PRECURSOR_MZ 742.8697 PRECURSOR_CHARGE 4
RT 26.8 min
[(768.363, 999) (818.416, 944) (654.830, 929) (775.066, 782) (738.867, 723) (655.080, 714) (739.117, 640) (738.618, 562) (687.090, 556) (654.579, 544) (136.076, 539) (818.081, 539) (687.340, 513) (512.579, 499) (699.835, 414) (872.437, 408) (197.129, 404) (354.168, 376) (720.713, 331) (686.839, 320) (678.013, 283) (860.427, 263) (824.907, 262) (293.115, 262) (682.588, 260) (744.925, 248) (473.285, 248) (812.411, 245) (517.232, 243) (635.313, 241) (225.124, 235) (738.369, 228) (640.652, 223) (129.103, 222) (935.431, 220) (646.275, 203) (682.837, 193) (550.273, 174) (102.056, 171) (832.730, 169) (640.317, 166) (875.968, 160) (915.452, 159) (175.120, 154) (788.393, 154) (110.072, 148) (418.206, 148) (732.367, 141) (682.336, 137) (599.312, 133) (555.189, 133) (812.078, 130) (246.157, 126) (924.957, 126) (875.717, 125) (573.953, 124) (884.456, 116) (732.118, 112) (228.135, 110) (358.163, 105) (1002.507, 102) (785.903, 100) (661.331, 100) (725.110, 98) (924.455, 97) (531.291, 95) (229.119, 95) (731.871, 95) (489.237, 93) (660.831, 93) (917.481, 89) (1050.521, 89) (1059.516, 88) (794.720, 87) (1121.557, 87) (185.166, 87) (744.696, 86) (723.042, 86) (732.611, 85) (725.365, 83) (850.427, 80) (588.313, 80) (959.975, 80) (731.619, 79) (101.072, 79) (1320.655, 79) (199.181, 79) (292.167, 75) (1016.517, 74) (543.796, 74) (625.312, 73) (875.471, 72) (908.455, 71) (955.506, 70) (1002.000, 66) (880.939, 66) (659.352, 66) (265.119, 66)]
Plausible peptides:
1. [Gln->pyro-Glu]-QIEYEYKLAQALHEMREQHDAQVR, 0.99
Modified residues: cyclisation to pyroglutamate on the N-terminus | Mass error: +6.7 ppm | Intensity explained: 78% | Backbone bonds with an ion: 16 of 23 | From protein: Lamin-B1 (LMNB1, P20700) | Residues the ladder does not order: Q1-I2, M15-H19, A21-V23
Peak assignments: y1 +R 175.120 | y4 +AQV 473.285 | y5 +D 588.313 | y10++ 635.313 | y11++ +E 699.835 | y12++ +H 768.363 | y12+++ 512.579 | y13++ +L 824.907 | y13+++ 550.273 | y14++ +A 860.427 | y14+++ 573.953 | y15++ +Q 924.455 | y16++ +A 959.975 | y16+++ 640.317 | y17++ +L 1016.517 | y17+++ 678.013 | y18+++ +K 720.713 | y19+++ +Y 775.066 | y20+++ +E 818.081 | y21+++ +Y 872.437 | y21++++ 654.579 | y22+++ +E 915.452 | y22++++ 686.839 | b2 +[Gln->pyro-Glu]-QI 225.124 | b3 +E 354.168 | b4 +Y 517.232 | b5 +E 646.275 | b8 +YKL 1050.521 | b9 +A 1121.557 | b10++ +Q 625.312 | b11 +A 1320.655 | b11++ 660.831 | b13++ +LH 785.903 | b14++ +E 850.427 | b20+++ 832.730 | a2 197.129 | a4 489.237 | precursor-H2O++++ 738.369 | precursor-NH3++++ 738.618 | internal QV 228.135 | internal EY-CO 265.119 | internal YK 292.167 | internal EY 293.115 | Imm-Q 101.072 | Imm-E 102.056 | Imm-H 110.072 | Imm-Y 136.076 | y16+++ M+1 640.652 | y21++++ M+1 654.830 | y21++++ M+2 655.080 | b11++ M+1 661.331 | y22++++ M+1 687.090 | y22++++ M+2 687.340 | precursor-NH3++++ M+1 738.867 | precursor-NH3++++ M+2 739.117 | y20+++ M+1 818.416 | y15++ M+1 924.957

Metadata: The sample originates from Homo sapiens. Recorded for this sample: clinical group: histologically normal; time: fetal; material: ovary; extract: basic reversed-phase peptide fractionation; method: basic reversed-phase fractionation, LTQ Orbitrap Velos; fraction: 21. Proteolysis: trypsin. Fragmentation was done with HCD.